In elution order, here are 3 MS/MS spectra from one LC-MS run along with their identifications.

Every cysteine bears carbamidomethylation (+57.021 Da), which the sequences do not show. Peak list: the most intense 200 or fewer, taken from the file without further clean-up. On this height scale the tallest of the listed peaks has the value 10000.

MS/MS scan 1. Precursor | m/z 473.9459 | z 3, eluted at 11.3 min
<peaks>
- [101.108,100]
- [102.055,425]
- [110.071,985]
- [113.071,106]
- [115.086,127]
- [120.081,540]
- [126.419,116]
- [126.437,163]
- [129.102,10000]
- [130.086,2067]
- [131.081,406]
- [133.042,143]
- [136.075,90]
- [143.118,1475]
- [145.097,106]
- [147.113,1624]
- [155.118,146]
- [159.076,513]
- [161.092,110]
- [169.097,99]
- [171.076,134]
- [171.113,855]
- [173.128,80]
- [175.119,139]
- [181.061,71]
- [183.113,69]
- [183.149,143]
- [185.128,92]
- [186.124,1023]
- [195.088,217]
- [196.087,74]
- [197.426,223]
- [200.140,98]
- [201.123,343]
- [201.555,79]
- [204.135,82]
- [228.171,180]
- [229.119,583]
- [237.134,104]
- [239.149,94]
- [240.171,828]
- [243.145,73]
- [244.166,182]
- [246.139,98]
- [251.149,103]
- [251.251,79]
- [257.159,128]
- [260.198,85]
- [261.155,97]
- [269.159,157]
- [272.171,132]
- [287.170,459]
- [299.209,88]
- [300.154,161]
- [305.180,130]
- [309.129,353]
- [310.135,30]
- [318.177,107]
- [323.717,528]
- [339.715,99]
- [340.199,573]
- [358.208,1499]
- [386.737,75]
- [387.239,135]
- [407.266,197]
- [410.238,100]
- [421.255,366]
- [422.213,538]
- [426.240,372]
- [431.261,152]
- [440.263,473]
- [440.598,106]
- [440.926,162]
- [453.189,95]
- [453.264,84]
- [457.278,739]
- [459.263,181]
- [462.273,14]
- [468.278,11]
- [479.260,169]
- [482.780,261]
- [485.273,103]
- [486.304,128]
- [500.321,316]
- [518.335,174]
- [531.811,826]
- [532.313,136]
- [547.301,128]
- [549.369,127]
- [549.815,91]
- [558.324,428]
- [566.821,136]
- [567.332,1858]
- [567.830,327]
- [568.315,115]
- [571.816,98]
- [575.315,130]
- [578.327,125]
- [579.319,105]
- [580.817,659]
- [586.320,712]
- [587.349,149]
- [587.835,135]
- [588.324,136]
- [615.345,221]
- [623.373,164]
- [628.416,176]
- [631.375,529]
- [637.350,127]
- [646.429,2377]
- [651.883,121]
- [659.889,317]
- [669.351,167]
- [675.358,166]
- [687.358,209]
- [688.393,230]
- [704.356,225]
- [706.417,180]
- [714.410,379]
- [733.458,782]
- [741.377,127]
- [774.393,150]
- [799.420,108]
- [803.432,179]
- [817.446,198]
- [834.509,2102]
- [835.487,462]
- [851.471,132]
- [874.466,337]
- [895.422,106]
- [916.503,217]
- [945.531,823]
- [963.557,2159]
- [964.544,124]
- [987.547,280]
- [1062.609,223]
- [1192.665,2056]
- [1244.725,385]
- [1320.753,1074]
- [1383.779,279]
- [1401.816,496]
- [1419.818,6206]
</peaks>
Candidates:
1) VKVELHVEKPNK - 0.90
Labelled peaks: {"101.108": "immonium K", "102.055": "immonium E", "110.071": "immonium H", "129.102": "y1-H2O", "130.086": "y1-NH3", "131.081": "y2++", "147.113": "y1", "155.118": "b3-H2O++", "228.171": "b2", "243.145": "y2-H2O", "261.155": "y2", "340.199": "y3-H2O", "358.208": "y3", "426.240": "y7++", "440.926": "y11+++", "459.263": "b8-NH3++", "468.278": "precursor-NH3+++", "479.260": "internal VELH", "482.780": "y8++", "486.304": "y4", "531.811": "b9++", "532.313": "b9++ isotope", "547.301": "y9++", "587.835": "y10-H2O++", "588.324": "y10-NH3++", "615.345": "y5", "651.883": "y11-H2O++", "706.417": "b6", "714.410": "y6", "851.471": "y7", "964.544": "y8", "1062.609": "b9", "1192.665": "y10", "1320.753": "y11"}

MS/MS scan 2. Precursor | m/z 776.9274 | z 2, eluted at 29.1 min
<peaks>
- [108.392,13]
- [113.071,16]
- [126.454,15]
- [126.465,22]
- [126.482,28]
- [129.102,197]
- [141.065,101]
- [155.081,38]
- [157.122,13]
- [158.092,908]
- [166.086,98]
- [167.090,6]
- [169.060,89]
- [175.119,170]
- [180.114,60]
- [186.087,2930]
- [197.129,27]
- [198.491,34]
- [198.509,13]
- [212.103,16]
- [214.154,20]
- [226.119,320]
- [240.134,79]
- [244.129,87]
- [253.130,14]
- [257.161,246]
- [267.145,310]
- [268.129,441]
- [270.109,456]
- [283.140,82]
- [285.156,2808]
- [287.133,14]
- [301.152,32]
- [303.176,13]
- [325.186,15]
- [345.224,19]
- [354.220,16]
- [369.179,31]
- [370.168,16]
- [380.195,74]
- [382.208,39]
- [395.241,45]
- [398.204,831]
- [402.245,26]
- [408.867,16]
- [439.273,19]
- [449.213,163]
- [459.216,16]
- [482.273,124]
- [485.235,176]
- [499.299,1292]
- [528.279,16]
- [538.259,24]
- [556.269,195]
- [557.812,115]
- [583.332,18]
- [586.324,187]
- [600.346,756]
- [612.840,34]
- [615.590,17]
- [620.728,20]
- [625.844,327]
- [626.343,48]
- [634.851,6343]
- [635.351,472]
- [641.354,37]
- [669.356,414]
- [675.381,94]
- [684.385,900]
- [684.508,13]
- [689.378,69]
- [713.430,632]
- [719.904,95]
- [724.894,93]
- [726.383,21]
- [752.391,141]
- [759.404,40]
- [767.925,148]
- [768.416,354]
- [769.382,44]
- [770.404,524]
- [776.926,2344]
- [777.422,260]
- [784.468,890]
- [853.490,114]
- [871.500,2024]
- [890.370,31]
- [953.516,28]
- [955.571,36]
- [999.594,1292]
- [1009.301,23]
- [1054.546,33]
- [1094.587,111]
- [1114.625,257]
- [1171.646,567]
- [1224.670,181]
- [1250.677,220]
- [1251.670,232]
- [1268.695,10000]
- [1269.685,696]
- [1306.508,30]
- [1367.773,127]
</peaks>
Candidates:
1) NAVPGDKSALTPGGLR - 0.99
Labelled peaks: {"155.081": "internal PG", "158.092": "a2", "169.060": "b2-NH3", "175.119": "y1", "186.087": "b2", "197.129": "internal VP", "212.103": "internal PGG", "244.129": "internal DK", "257.161": "a3", "267.145": "b3-H2O", "268.129": "b3-NH3", "270.109": "internal PGD", "285.156": "b3", "301.152": "internal GDK", "325.186": "internal AVPG", "345.224": "y3", "369.179": "internal VPGD", "382.208": "b4", "398.204": "internal PGDK", "402.245": "y4", "482.273": "y5-NH3", "485.235": "internal PGDKS", "499.299": "y5", "556.269": "internal PGDKSA", "557.812": "y11++", "586.324": "y12++", "600.346": "y6", "625.844": "y13-H2O++", "626.343": "y13-H2O++ isotope", "634.851": "y13++", "635.351": "y13++ isotope", "675.381": "y14-H2O++", "684.385": "y14++", "713.430": "y7", "719.904": "y15++", "767.925": "precursor-H2O++", "768.416": "precursor-NH3++", "769.382": "b8", "776.926": "precursor++", "777.422": "precursor++ isotope", "784.468": "y8", "853.490": "y9-H2O", "871.500": "y9", "999.594": "y10", "1054.546": "b11", "1114.625": "y11", "1171.646": "y12", "1250.677": "y13-H2O", "1251.670": "y13-NH3", "1268.695": "y13", "1367.773": "y14"}

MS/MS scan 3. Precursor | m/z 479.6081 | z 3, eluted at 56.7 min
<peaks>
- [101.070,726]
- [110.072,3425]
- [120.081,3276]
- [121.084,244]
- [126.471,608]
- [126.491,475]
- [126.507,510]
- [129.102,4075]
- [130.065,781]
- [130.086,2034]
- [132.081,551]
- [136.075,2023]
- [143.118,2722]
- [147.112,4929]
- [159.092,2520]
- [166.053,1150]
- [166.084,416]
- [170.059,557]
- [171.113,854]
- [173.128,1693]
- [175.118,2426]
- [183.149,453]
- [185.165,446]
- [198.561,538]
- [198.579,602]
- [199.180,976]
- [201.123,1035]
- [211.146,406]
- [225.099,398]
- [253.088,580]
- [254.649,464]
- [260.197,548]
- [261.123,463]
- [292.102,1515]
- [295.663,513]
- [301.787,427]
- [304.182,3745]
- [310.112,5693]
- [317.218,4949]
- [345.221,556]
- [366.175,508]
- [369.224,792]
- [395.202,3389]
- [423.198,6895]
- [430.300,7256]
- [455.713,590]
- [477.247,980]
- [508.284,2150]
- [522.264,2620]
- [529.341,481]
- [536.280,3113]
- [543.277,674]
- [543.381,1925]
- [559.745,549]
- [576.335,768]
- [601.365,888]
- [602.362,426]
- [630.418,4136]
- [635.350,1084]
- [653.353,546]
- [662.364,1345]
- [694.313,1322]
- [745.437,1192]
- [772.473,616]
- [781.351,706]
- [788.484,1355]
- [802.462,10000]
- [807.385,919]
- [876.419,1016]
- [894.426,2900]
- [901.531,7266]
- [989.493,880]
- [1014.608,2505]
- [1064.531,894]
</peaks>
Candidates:
1) LGDHLVGDSLLGIK - 0.99
Labelled peaks: {"110.072": "immonium H", "129.102": "y1-H2O", "130.086": "y1-NH3", "143.118": "a2", "147.112": "y1", "171.113": "b2", "173.128": "internal SL-CO", "201.123": "internal SL", "260.197": "y2", "310.112": "internal GDH", "317.218": "y3", "366.175": "internal DHL", "395.202": "b8-H2O++", "423.198": "b4", "430.300": "y4", "508.284": "a5", "536.280": "b5", "543.381": "y5", "576.335": "y11++", "630.418": "y6", "635.350": "b6", "653.353": "y13-H2O++", "662.364": "y13++", "745.437": "y7", "802.462": "y8", "807.385": "b8", "876.419": "b9-H2O", "894.426": "b9", "901.531": "y9", "989.493": "b10-H2O", "1014.608": "y10"}

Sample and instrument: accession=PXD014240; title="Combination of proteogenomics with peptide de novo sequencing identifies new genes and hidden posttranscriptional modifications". The sample derives from Sordaria macrospora. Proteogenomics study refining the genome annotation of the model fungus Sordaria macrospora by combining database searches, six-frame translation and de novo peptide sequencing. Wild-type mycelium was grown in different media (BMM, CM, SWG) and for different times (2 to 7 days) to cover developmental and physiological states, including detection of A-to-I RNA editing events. Experimental condition: strain: R19027 (wild type); genotype: wild type; genome: PRJNA391581; material: mycelium; time: 7 days; medium: BMM liquid medium; method: trypsin digestion, pH 8. The digesting enzyme was trypsin.